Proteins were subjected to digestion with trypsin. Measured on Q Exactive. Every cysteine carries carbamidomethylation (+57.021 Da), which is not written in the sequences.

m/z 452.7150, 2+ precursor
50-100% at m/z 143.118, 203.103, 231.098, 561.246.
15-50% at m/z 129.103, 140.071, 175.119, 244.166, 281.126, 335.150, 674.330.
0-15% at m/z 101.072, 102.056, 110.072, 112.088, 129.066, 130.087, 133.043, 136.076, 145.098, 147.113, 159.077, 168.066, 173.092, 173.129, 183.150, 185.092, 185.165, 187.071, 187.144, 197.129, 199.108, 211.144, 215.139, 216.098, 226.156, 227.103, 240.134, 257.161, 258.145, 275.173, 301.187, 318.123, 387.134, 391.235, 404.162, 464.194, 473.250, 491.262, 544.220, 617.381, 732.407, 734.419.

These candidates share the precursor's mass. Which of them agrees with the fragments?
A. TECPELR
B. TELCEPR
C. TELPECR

TELPECR, labeled C. b and y ions matched: 3 for A, 5 for B and 7 for C.

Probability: 99%
Identified fragments: 203.103 -> a2; 561.246 -> y4; 231.098 -> b2; 335.150 -> y2; 674.330 -> y5; 175.119 -> y1; 281.126 -> y4 2+; 102.056 -> E immonium; 318.123 -> y2-NH3; 464.194 -> y3; 544.220 -> y4-NH3; 183.150 -> int(LP-CO); 133.043 -> C(cam) immonium; 211.144 -> int(LP); 387.134 -> int(PEC); 227.103 -> int(PE); 112.088 -> R-NH3 immonium; 199.108 -> int(PE-CO)